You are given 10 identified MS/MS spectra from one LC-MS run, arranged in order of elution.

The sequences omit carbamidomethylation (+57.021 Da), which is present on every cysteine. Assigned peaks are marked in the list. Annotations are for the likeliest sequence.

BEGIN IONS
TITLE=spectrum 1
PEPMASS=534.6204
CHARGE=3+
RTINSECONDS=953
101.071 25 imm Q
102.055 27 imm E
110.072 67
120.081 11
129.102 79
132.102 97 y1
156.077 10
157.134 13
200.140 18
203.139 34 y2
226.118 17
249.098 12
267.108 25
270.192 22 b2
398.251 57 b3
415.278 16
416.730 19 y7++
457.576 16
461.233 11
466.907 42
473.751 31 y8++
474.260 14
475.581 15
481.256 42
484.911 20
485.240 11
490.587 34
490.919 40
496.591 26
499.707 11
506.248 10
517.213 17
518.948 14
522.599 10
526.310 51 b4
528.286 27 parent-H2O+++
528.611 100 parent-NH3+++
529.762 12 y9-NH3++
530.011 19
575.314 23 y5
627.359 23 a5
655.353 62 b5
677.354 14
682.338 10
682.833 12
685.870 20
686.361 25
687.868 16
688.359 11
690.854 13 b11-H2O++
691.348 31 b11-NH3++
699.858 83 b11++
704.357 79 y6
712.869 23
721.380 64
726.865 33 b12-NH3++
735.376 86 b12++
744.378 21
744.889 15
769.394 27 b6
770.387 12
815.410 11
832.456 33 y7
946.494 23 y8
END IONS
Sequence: RLQQENKERSEAL at M+1 (confidence 99%)
Molecular formula: C65H113N23O24 | Backbone bonds with an ion: 9 of 12 | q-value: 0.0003 | Protein's organism: Homo sapiens | Neutral mass: 1600.839 Da (M+1 peak)

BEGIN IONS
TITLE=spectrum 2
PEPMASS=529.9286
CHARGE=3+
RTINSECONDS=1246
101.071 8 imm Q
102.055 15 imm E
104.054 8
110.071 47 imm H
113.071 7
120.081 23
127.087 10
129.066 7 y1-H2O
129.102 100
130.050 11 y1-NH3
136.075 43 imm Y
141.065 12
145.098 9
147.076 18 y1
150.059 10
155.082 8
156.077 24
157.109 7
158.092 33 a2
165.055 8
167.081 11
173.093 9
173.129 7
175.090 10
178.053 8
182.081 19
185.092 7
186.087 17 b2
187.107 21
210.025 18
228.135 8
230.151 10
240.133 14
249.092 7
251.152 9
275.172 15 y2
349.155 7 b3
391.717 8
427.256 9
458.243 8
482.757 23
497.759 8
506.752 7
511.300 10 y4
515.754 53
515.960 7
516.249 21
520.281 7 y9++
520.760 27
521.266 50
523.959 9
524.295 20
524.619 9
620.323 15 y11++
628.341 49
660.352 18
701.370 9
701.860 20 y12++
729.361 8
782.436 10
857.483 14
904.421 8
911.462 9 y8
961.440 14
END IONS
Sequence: NAYAEKGDIDHVKQ (confidence 99%)
Molecular formula: C68H106N20O24 | Precursor error: -3.1 ppm | Backbone bonds with an ion: 7 of 13 | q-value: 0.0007 | Protein's organism: Homo sapiens | Neutral mass: 1586.764 Da

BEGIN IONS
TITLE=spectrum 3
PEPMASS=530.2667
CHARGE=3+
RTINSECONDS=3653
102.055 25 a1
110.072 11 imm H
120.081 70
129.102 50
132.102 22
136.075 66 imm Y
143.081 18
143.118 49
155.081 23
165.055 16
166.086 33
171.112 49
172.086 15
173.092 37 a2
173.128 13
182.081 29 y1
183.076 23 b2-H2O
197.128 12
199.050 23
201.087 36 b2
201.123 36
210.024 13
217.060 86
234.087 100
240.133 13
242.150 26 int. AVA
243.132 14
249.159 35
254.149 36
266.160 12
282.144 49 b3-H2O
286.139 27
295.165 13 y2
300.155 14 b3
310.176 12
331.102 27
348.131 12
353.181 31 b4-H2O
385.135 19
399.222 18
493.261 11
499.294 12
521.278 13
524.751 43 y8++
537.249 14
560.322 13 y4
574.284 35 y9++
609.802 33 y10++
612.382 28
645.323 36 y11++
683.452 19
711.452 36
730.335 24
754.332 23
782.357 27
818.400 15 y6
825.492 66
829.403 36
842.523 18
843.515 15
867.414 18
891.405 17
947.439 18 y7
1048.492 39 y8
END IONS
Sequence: EAVAAVTEEEHKLY (confidence 99%)
Molecular formula: C70H109N17O25 | Precursor error: +0.1 ppm | Backbone bonds with an ion: 10 of 13 | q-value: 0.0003 | Protein's organism: Homo sapiens | Neutral mass: 1587.778 Da

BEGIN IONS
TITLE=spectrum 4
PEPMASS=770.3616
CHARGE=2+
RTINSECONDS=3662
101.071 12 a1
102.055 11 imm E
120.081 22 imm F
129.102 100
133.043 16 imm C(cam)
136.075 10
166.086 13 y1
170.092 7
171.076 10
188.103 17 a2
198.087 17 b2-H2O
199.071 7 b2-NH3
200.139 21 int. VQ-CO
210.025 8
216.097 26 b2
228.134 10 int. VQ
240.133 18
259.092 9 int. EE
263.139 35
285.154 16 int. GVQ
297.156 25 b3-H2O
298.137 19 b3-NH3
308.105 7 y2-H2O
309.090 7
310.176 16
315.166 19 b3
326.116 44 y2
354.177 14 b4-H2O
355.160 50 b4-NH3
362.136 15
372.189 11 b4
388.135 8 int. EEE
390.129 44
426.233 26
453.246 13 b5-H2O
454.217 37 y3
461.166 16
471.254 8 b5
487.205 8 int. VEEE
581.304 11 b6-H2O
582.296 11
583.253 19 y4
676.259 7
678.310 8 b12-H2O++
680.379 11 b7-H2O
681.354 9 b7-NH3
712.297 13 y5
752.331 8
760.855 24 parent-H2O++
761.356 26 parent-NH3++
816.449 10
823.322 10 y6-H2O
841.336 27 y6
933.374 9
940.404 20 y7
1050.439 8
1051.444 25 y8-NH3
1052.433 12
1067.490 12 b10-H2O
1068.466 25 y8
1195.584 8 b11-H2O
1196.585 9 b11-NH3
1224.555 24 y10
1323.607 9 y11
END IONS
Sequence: QSVGVQVEEEKCF at M+1 (confidence 99%)
Molecular formula: C65H103N17O24S | Backbone bonds with an ion: 11 of 12 | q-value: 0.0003 | Protein's organism: Homo sapiens | Neutral mass: 1538.709 Da (M+1 peak)

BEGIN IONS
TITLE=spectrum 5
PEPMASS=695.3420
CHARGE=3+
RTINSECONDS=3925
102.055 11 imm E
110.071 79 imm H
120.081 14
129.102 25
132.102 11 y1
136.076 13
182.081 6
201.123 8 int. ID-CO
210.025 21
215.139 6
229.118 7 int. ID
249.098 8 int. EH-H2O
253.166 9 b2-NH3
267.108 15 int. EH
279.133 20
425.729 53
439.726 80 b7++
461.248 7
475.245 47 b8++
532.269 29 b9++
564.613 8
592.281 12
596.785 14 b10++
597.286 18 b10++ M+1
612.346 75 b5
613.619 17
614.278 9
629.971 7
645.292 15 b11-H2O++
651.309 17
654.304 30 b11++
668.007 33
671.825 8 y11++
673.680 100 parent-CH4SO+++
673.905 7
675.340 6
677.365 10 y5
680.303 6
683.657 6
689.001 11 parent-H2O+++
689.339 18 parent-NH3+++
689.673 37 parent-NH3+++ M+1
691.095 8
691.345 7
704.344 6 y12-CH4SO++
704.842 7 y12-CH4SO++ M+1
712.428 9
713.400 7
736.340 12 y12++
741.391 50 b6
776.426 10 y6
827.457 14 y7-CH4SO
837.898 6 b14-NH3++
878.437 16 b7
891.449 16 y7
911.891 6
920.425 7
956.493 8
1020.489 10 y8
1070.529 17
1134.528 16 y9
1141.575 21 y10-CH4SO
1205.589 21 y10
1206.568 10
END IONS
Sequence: LRNIDEHANEDVERM(+15.99)LL at M+1 (confidence 90%)
Molecular formula: C86H143N27O31S | Backbone bonds with an ion: 9 of 16 | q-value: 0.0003 | Protein's organism: Homo sapiens | Neutral mass: 2083.004 Da (M+1 peak)

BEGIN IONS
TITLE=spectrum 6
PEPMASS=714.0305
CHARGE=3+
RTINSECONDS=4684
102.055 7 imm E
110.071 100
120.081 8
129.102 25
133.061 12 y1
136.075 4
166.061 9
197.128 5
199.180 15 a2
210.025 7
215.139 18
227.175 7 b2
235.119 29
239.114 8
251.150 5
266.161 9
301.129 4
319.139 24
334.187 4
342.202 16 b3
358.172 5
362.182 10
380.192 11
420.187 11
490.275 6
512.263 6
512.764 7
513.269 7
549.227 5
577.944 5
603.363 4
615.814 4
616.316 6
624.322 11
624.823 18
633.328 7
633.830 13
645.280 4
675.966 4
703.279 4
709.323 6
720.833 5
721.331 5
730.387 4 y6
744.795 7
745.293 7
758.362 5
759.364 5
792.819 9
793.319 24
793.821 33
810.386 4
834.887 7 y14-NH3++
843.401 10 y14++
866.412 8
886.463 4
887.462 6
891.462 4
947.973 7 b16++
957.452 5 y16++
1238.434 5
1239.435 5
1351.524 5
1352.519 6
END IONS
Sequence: LLDLPEKDEEEVERAQIN (confidence 90%)
Molecular formula: C91H150N24O35 | Precursor error: +0.1 ppm | Backbone bonds with an ion: 6 of 17 | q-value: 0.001 | Protein's organism: Homo sapiens | Neutral mass: 2139.070 Da

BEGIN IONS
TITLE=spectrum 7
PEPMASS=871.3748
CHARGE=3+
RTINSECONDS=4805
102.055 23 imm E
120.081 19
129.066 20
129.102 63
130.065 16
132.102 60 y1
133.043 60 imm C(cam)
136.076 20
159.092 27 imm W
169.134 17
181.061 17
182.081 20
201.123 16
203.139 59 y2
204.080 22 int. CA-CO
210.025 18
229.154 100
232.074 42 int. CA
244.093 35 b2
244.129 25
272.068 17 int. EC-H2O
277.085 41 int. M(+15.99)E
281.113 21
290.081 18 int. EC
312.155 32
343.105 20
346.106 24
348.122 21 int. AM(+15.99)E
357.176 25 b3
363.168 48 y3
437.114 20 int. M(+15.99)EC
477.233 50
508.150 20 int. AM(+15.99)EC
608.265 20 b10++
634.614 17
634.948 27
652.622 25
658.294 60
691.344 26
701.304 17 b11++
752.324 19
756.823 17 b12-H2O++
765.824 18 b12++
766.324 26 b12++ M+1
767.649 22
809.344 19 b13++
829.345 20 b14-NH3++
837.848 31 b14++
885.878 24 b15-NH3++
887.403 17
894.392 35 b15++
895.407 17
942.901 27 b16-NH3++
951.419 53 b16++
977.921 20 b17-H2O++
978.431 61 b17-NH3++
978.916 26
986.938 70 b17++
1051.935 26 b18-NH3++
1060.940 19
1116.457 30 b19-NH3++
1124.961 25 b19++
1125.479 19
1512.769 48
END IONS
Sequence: QDIKKPDCDDWESGLNAM(+15.99)ECAL at M+1 (confidence 99%)
Molecular formula: C107H167N29O41S3 | Backbone bonds with an ion: 13 of 21 | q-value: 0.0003 | Protein's organism: Homo sapiens | Neutral mass: 2611.103 Da (M+1 peak)

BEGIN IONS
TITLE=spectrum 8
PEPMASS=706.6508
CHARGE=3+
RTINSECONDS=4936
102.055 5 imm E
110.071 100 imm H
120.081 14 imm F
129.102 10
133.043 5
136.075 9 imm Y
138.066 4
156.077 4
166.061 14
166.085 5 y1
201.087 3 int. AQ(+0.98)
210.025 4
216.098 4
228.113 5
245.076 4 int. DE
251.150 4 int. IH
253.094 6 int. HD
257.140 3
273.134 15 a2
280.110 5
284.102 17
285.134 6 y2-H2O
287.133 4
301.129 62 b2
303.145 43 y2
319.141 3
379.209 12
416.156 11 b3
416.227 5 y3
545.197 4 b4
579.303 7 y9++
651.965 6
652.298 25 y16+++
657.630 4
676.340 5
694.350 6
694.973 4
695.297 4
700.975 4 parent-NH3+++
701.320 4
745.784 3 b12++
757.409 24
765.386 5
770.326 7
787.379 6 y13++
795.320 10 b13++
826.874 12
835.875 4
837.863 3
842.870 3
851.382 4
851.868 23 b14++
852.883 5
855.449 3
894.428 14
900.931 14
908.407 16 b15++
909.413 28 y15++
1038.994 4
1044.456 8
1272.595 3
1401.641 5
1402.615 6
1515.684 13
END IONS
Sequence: YHDETAQ(+0.98)DEEDRVLIHF (confidence 95%)
Molecular formula: C92H132N24O34 | Precursor error: -1.5 ppm | Backbone bonds with an ion: 10 of 16 | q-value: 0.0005 | Protein's organism: Homo sapiens | Neutral mass: 2116.931 Da

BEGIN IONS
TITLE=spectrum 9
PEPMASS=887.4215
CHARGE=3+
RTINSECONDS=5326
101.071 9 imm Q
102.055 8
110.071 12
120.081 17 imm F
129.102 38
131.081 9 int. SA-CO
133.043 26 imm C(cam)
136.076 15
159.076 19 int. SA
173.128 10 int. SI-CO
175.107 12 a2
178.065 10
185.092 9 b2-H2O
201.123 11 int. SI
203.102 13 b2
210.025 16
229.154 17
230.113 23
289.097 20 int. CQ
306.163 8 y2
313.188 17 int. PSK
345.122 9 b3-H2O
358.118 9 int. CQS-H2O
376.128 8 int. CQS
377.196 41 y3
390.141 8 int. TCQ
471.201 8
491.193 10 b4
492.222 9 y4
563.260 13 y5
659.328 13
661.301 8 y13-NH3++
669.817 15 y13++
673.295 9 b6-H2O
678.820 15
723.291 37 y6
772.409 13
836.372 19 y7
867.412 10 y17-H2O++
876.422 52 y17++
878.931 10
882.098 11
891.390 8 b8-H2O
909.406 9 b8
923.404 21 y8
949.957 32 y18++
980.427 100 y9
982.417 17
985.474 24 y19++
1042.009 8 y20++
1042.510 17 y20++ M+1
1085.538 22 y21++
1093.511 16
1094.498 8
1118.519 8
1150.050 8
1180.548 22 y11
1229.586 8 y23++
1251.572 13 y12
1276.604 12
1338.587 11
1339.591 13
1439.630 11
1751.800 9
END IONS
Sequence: TTCQSIAFPSKTSASIGSLCADARM (confidence 99%)
Molecular formula: C109H182N32O39S3 | Precursor error: +0.8 ppm | Backbone bonds with an ion: 17 of 24 | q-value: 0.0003 | Protein's organism: Homo sapiens | Neutral mass: 2659.243 Da

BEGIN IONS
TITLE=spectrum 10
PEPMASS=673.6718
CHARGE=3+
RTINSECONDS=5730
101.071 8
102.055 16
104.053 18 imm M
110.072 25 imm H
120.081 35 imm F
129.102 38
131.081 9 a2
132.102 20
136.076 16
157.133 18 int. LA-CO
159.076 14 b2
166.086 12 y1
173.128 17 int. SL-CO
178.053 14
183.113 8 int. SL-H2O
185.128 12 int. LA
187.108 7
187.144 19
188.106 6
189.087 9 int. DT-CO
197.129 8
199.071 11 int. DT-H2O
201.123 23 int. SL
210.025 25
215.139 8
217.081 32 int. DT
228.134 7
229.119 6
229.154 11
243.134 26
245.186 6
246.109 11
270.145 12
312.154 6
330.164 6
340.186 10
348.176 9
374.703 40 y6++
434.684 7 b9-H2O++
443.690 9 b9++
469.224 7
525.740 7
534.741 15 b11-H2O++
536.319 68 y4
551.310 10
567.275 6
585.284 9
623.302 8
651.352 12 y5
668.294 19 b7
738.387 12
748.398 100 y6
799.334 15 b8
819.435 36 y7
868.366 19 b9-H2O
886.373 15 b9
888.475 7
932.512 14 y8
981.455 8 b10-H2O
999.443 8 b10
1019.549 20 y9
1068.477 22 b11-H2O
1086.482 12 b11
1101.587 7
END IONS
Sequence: TGHTGDVMSLSLAPDTRLF at M+1 (confidence 99%)
Molecular formula: C87H140N24O29S | Backbone bonds with an ion: 11 of 18 | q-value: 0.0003 | Protein's organism: Homo sapiens | Neutral mass: 2017.994 Da (M+1 peak)

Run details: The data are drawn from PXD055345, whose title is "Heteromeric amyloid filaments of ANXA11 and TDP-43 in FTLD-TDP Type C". This one is from Homo sapiens. Sample details: material: prefrontal cortex, sarkosyl-insoluble filament extract; clinical group: FTLD-TDP type C; extract: sarkosyl-insoluble, chymotrypsin digest; fraction: 1. The proteins had been digested by chymotrypsin. The measurements used Q Exactive Plus as the mass spectrometer and HCD for fragmentation.